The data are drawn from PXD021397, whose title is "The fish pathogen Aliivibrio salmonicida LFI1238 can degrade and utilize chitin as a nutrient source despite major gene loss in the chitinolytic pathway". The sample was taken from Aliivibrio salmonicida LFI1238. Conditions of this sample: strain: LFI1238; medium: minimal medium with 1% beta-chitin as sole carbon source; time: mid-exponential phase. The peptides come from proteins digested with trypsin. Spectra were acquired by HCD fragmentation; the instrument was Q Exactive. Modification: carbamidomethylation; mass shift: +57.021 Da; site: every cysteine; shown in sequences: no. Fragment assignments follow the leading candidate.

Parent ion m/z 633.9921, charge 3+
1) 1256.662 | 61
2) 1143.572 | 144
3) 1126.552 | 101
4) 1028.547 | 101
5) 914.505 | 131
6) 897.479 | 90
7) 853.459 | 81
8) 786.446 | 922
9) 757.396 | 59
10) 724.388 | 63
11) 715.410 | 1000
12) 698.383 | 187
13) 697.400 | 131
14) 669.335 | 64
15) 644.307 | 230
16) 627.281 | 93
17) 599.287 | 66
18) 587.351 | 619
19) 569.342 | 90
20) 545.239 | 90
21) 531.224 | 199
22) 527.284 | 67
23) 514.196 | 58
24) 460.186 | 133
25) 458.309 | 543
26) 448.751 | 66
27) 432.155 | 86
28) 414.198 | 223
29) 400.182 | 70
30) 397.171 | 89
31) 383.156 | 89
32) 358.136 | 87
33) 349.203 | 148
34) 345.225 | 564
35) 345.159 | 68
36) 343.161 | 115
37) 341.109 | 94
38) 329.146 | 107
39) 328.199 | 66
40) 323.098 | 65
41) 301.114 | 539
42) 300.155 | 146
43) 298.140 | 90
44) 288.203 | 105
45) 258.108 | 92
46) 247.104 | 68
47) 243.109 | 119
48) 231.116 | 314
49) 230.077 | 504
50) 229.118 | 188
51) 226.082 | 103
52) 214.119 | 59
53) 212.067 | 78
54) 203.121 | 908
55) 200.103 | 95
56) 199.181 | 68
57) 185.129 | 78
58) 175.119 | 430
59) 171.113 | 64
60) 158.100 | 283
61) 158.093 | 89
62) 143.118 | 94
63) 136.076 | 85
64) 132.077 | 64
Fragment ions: 143.118 int. LG-CO, 158.093 y1-NH3, 171.113 int. LG, 175.119 y1, 185.129 int. AL, 200.103 int. QA, 203.121 a2, 214.119 int. VN, 229.118 int. LD, 230.077 int. ND, 231.116 b2, 243.109 int. NQ, 258.108 int. QE, 288.203 y2, 300.155 int. DAL, 301.114 int. NDA, 328.199 y3-NH3, 329.146 int. VND, 343.161 int. LDN, 345.159 b3, 345.225 y3, 349.203 y6-H2O(2+), 358.136 int. DNQ, 400.182 int. VNDA, 414.198 int. NDAL, 448.751 y8-H2O(2+), 458.309 y4, 460.186 b4, 514.196 b5-NH3, 531.224 b5, 569.342 y5-H2O, 587.351 y5, 627.281 b6-NH3, 644.307 b6, 697.400 y6-H2O, 698.383 y6-NH3, 715.410 y6, 757.396 b7, 786.446 y7, 897.479 y8-NH3, 914.505 y8, 1028.547 y9, 1126.552 y10-NH3, 1143.572 y10, 1256.662 y11
Assignment: MVNDALLDNQAQELGLR (99%)
Mods: none
Calculated monoisotopic mass: 1898.9520 Da
Precursor error: +1.3 ppm
Backbone bonds with an ion: 15 of 16
Organism: Aliivibrio salmonicida
Order taken from the database: M1-V2